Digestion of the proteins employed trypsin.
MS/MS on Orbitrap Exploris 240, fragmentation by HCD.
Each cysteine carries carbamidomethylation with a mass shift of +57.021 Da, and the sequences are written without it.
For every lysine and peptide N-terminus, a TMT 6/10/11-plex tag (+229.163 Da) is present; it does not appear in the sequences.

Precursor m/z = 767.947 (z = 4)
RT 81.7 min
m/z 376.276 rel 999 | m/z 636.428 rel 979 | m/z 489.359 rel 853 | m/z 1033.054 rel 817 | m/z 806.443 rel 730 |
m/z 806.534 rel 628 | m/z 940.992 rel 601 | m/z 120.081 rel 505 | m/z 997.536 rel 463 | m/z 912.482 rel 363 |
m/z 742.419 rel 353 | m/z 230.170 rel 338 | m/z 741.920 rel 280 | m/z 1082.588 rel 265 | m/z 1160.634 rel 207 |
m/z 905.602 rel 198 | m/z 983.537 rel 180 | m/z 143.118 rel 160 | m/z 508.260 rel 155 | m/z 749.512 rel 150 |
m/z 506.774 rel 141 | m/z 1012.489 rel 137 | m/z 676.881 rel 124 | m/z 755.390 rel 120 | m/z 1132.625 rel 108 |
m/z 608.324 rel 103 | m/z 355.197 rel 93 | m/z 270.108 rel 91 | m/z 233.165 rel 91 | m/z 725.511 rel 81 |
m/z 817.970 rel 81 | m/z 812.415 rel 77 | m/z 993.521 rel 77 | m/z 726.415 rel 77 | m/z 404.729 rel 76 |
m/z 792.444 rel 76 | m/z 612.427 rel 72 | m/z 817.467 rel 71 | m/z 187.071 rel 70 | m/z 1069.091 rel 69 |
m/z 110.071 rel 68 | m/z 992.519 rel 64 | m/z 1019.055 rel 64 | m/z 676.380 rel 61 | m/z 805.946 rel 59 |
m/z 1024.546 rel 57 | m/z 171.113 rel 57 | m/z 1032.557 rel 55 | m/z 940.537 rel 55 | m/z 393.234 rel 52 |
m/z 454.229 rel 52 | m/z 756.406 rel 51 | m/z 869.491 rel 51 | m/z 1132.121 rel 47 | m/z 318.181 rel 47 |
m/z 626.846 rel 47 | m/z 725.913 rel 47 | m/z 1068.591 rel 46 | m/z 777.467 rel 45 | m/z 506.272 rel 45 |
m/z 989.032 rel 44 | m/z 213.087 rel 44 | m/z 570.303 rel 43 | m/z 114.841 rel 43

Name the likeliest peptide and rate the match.
YNTFGEALKQ(deam)PDGIAVVGIFLK [0.98]

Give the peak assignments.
[(376.276, "y1"), (489.359, "y2"), (636.428, "y3"), (749.512, "y4"), (806.534, "y5"), (905.602, "y6"), (393.234, "b1"), (608.324, "b3"), (755.390, "b4"), (812.415, "b5"), (1012.489, "b7"), (741.920, "b9²⁺"), (806.443, "b10²⁺"), (912.482, "b12²⁺"), (940.992, "b13²⁺"), (997.536, "b14²⁺"), (1033.054, "b15²⁺"), (1082.588, "b16²⁺"), (1132.121, "b17²⁺"), (1160.634, "b18²⁺"), (1024.546, "b15-NH3²⁺"), (143.118, "int GI-CO"), (171.113, "int GI"), (187.071, "int GE"), (213.087, "int PD"), (270.108, "int PDG"), (318.181, "int GIF"), (454.229, "int PDGIA"), (120.081, "imm. F"), (230.170, "intact tag"), (742.419, "b9²⁺+i"), (1132.625, "b17²⁺+i")]

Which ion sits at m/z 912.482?
Ion: b12²⁺. m/z: 912.482. Corresponds to the first 12 residues (YNTFGEALKQPD), charge 2+.